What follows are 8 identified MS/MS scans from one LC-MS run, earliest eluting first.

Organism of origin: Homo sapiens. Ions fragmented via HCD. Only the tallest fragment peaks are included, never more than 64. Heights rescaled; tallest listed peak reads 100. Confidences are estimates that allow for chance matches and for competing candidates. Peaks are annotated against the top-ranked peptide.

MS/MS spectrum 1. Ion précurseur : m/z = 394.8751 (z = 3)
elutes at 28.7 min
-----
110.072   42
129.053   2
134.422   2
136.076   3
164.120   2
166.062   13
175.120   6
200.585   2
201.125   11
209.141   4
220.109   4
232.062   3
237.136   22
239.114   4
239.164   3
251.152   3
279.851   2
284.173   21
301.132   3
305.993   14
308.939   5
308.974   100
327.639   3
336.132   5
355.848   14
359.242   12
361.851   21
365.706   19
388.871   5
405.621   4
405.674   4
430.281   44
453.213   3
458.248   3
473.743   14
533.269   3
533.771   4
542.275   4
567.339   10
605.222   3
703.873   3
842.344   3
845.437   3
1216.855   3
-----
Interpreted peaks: 175.120 [y1], 359.242 [y3], 430.281 [y4], 567.339 [y5], 284.173 [y5^2+], 365.706 [y6^2+], 845.437 [y7], 473.743 [y8^2+], 542.275 [y9^2+], 361.851 [y9^3+], 237.136 [b2], 453.213 [b4], 533.269 [y9-18^2+], 209.141 [a2], 388.871 [p-18^3+], 239.114 [HT internal], 301.132 [YH internal], 110.072 [imm. H], 136.076 [imm. Y], 533.771 [y9-18^2+ isotope]
Leading candidate: VHTN(+0.98)YHAALR 99%
Formula: C52H79N17O15 | Bond coverage: 8 of 9 | Order not fixed by the main ion series: A8-L9

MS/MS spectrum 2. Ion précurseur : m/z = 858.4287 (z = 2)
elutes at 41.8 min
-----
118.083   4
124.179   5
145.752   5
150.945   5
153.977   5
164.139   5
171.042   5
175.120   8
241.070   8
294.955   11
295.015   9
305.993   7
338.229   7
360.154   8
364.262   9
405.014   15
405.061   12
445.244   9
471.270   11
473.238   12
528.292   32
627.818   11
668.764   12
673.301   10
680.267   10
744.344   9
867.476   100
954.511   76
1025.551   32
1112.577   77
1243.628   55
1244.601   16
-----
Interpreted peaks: 175.120 [y1], 471.270 [y4], 528.292 [y5], 867.476 [y8], 954.511 [y9], 1025.551 [y10], 1112.577 [y11], 1243.628 [y12], 360.154 [b5], 473.238 [b6], 673.301 [b8-18], 744.344 [b9-18], 445.244 [a6]
Leading candidate: AGSSGLMSASPELGPAQR 99%
Formula: C70H118N22O26S | Bond coverage: 9 of 17 | Order not fixed by the main ion series: A1-G5, P11-L13, P15-Q17

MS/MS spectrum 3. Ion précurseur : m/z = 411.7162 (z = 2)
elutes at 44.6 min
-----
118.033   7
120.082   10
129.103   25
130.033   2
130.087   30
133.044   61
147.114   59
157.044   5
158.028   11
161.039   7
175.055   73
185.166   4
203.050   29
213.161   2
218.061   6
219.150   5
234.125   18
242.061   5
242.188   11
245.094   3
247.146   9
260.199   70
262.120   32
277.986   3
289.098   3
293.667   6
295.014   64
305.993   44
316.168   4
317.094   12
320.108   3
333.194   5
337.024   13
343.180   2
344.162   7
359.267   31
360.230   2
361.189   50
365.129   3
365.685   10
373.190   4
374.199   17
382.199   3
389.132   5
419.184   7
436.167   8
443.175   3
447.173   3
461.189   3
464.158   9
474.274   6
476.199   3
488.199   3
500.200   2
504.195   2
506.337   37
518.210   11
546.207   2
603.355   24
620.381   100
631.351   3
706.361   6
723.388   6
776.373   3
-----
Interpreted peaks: 147.114 [y1], 260.199 [y2], 359.267 [y3], 506.337 [y4], 620.381 [y5], 203.050 [b1], 317.094 [b2], 464.158 [b3], 129.103 [y1-18], 130.087 [y1-17], 242.188 [y2-18], 603.355 [y5-17], 546.207 [b4-17], 175.055 [a1], 289.098 [a2], 436.167 [a3], 185.166 [VL-28 internal], 213.161 [VL internal], 219.150 [FV-28 internal], 234.125 [NF-28 internal], 247.146 [FV internal], 262.120 [NF internal], 360.230 [FVL internal], 361.189 [NFV internal], 474.274 [NFVL internal], 120.082 [imm. F], 133.044 [imm. C(cam)]
Leading candidate: (+42.01)-C(+57.02)NFVLK 98%
Formula: C37H59N9O10S | Bond coverage: 5 of 5 | Order not fixed by the main ion series: none

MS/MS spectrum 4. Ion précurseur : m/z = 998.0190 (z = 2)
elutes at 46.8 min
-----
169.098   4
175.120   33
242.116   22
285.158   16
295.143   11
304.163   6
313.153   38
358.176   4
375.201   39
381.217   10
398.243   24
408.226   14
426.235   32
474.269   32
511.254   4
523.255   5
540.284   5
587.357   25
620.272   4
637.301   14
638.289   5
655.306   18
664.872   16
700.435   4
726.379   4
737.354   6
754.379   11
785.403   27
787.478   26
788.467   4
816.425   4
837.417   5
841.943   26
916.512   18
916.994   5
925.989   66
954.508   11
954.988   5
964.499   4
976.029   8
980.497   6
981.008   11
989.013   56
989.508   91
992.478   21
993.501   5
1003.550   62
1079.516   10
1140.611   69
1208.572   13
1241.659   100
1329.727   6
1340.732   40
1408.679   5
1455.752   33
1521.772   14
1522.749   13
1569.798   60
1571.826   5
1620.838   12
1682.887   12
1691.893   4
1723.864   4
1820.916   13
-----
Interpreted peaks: 175.120 [y1], 304.163 [y2], 375.201 [y3], 474.269 [y4], 587.357 [y5], 700.435 [y6], 787.478 [y7], 916.512 [y8], 1003.550 [y9], 1140.611 [y10], 1241.659 [y11], 1340.732 [y12], 1455.752 [y13], 1569.798 [y14], 785.403 [y14^2+], 1682.887 [y15], 841.943 [y15^2+], 925.989 [y17^2+], 954.508 [y18^2+], 242.116 [b3], 313.153 [b4], 426.235 [b5], 540.284 [b6], 655.306 [b7], 754.379 [b8], 992.478 [b10], 1079.516 [b11], 1208.572 [b12], 1408.679 [b14], 1521.772 [b15], 1620.838 [b16], 1691.893 [b17], 1820.916 [b18], 358.176 [y3-17], 916.994 [y17-18^2+], 295.143 [b4-18], 408.226 [b5-18], 523.255 [b6-17], 637.301 [b7-18], 638.289 [b7-17], 737.354 [b8-17], 837.417 [b9-18], 285.158 [a4], 398.243 [a5], 726.379 [a8], 964.499 [a10], 989.013 [p-18^2+], 989.508 [p-17^2+], 169.098 [PA internal], 511.254 [PALND internal]
Leading candidate: SGPALNDVTHSESLIVAER 99%
Formula: C84H139N25O31 | Bond coverage: 18 of 18 | Order not fixed by the main ion series: none

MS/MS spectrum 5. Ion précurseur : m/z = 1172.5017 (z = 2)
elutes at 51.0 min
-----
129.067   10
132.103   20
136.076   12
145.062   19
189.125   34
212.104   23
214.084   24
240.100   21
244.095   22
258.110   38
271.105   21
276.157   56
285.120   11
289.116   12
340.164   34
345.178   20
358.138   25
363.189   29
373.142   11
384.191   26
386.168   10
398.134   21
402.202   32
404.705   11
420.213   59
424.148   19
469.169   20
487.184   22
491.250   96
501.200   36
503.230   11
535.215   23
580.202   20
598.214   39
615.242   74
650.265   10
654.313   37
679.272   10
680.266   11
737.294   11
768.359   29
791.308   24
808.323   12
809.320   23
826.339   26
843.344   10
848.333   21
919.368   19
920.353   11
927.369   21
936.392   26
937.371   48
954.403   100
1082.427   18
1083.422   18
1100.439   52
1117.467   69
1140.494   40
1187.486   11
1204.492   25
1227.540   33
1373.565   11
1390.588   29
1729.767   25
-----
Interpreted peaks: 132.103 [y1], 189.125 [y2], 276.157 [y3], 363.189 [y4], 420.213 [y5], 491.250 [y6], 654.313 [y7], 768.359 [y8], 1140.494 [y11], 1227.540 [y12], 1729.767 [y16], 129.067 [b2], 258.110 [b3], 386.168 [b4], 501.200 [b5], 615.242 [b6], 826.339 [b8], 954.403 [b9], 1117.467 [b10], 1204.492 [b11], 1390.588 [b12], 345.178 [y4-18], 402.202 [y5-18], 240.100 [b3-18], 598.214 [b6-17], 808.323 [b8-18], 809.320 [b8-17], 936.392 [b9-18], 937.371 [b9-17], 1100.439 [b10-17], 1373.565 [b12-17], 145.062 [GS internal], 212.104 [NP internal], 244.095 [QD internal], 289.116 [GSSG internal], 340.164 [PNQ internal], 358.138 [QDN internal], 487.184 [EQDN internal], 503.230 [PNQY internal], 136.076 [imm. Y]
Leading candidate: GAEQDNPNQYSWGENYAGSSGL 99%
Formula: C99H138N28O39 | Bond coverage: 18 of 21 | Order not fixed by the main ion series: G1-A2, P7-N8, G13-E14

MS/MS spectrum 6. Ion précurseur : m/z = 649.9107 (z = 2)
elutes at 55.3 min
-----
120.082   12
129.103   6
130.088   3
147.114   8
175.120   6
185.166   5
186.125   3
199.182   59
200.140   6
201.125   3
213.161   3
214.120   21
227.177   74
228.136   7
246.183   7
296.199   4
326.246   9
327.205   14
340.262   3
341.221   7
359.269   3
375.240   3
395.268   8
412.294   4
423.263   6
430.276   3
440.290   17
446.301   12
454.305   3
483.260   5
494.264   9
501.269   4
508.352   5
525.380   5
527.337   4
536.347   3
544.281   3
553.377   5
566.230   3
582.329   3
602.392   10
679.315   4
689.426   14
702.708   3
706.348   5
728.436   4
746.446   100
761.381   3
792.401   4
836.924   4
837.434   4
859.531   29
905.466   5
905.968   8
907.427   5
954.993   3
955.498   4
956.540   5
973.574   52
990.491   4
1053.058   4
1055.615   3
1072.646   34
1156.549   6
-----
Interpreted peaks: 147.114 [y1], 246.183 [y2], 359.269 [y3], 446.301 [y4], 602.392 [y6], 689.426 [y7], 746.446 [y8], 859.531 [y9], 973.574 [y10], 1072.646 [y11], 227.177 [b2], 326.246 [b3], 440.290 [b4], 553.377 [b5], 129.103 [y1-18], 130.088 [y1-17], 728.436 [y8-18], 956.540 [y10-17], 1055.615 [y11-17], 423.263 [b4-17], 536.347 [b5-17], 199.182 [a2], 412.294 [a4], 525.380 [a5], 185.166 [LV-28 internal], 186.125 [VN-28 internal], 200.140 [NI-28 internal], 201.125 [SI internal], 213.161 [LV internal], 214.120 [VN internal], 228.136 [NI internal], 327.205 [LVN internal]
Leading candidate: LLVNIGSGVSIVK 99%
Formula: C59H107N15O17 | Bond coverage: 10 of 12 | Order not fixed by the main ion series: G8-V9

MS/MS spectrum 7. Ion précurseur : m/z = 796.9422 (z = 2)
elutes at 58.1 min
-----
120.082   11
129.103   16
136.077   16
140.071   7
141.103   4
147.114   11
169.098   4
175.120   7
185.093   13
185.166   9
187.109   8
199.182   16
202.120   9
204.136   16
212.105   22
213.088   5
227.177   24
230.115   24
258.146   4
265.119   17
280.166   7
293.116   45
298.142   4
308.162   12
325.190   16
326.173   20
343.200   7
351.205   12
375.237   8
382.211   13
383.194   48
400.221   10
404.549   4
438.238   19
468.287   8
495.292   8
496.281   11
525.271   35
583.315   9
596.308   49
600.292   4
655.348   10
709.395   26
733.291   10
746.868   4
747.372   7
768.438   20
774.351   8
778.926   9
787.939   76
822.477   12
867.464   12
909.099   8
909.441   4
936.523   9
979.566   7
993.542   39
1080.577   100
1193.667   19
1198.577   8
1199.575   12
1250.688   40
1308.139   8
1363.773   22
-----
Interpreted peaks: 147.114 [y1], 204.136 [y2], 351.205 [y3], 438.238 [y4], 525.271 [y5], 596.308 [y6], 709.395 [y7], 822.477 [y8], 936.523 [y9], 993.542 [y10], 1080.577 [y11], 1193.667 [y12], 1250.688 [y13], 1363.773 [y14], 230.115 [b2], 343.200 [b3], 400.221 [b4], 129.103 [y1-18], 187.109 [y2-17], 212.105 [b2-18], 213.088 [b2-17], 325.190 [b3-18], 326.173 [b3-17], 382.211 [b4-18], 383.194 [b4-17], 495.292 [b5-18], 496.281 [b5-17], 583.315 [b6-17], 867.464 [b9-17], 979.566 [b10-18], 202.120 [a2], 787.939 [p-18^2+], 199.182 [LI-28 internal], 227.177 [LI internal], 258.146 [GLS internal], 120.082 [imm. F]
Leading candidate: QTLGLSGNLIASSFGK 99%
Formula: C70H117N19O23 | Bond coverage: 14 of 15 | Order not fixed by the main ion series: Q1-T2

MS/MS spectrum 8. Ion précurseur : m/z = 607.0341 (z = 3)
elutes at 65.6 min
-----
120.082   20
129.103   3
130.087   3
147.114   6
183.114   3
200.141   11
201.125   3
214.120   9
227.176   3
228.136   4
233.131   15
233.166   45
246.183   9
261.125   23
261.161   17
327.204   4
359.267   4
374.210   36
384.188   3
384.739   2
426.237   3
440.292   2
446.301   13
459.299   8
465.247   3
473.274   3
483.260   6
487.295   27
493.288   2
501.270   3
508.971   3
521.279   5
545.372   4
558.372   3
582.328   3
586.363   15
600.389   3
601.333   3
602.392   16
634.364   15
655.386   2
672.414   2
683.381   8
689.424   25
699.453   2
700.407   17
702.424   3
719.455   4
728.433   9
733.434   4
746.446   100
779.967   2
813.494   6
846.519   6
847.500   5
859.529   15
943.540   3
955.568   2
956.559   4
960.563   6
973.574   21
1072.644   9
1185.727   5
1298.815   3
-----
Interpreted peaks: 147.114 [y1], 246.183 [y2], 359.267 [y3], 446.301 [y4], 545.372 [y5], 602.392 [y6], 689.424 [y7], 746.446 [y8], 859.529 [y9], 973.574 [y10], 487.295 [y10^2+], 1072.644 [y11], 1185.727 [y12], 1298.815 [y13], 779.967 [y15^2+], 261.161 [b2], 521.279 [b4], 634.364 [b5], 846.519 [b7], 960.563 [b8], 129.103 [y1-18], 130.087 [y1-17], 728.433 [y8-18], 955.568 [y10-18], 943.540 [b8-17], 233.166 [a2], 493.288 [a4], 183.114 [SI-18 internal], 200.141 [NI-28 internal], 201.125 [SI internal], 214.120 [VN internal], 227.176 [LL internal], 228.136 [NI internal], 233.131 [PY-28 internal], 261.125 [PY internal], 327.204 [LVN internal], 374.210 [PYL internal], 440.292 [LLVN internal], 586.363 [PYLLV internal], 700.407 [PYLLVN internal], 120.082 [imm. F]
Leading candidate: IFPYLLVNIGSGVSIVK 99%
Formula: C88H143N19O22 | Bond coverage: 14 of 16 | Order not fixed by the main ion series: I1-F2, P3-Y4